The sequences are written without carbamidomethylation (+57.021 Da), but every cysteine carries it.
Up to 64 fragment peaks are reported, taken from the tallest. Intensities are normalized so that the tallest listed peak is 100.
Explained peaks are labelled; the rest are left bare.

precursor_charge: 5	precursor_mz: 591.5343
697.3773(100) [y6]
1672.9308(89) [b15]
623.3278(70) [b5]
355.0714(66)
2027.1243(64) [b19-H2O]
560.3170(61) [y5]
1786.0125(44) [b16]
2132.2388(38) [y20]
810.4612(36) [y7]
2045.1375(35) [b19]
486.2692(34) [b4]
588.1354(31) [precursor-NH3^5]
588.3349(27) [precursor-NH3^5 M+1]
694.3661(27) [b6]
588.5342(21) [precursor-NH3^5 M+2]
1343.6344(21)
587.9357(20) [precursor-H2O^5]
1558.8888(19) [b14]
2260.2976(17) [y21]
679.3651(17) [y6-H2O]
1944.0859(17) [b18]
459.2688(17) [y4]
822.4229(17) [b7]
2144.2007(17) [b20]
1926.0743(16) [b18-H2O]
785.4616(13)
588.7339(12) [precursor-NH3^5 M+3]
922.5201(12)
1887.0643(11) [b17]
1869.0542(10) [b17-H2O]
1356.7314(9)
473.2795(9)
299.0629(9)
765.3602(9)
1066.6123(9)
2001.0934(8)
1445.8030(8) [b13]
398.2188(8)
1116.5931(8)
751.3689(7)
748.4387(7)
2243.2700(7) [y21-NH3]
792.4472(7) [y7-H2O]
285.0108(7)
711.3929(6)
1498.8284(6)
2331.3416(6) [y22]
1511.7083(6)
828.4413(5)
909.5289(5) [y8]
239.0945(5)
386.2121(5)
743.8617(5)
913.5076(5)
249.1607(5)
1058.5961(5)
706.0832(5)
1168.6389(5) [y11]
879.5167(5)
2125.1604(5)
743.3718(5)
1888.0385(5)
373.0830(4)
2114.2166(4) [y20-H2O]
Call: RLSEHAQSALRPVINLTGTVLHTNLGR
Estimated confidence: firm
Chemical formula: C127H217N43O38
Bond coverage: 15 of 26
Protein match: L-seryl-tRNA(Sec) selenium transferase (selA, A0A7H8UCV8)
Protein's organism: Enterobacter cloacae
Order not shown by the fragments: R1-E4, S8-V13, N24-R27

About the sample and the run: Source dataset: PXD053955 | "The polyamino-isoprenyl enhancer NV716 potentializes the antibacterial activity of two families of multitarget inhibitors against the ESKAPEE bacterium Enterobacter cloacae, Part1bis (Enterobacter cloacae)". Sample organism: Enterobacter cloacae. Sample details: strain: ATCC 23355; material: cell lysate; extract: streptavidin enrichment of click-labelled proteins. For digestion, trypsin was used. Mass spectrometer used: Q Exactive Plus. These are deconvoluted peaks, so an ion of higher charge, the precursor included, can appear at its 1+ m/z.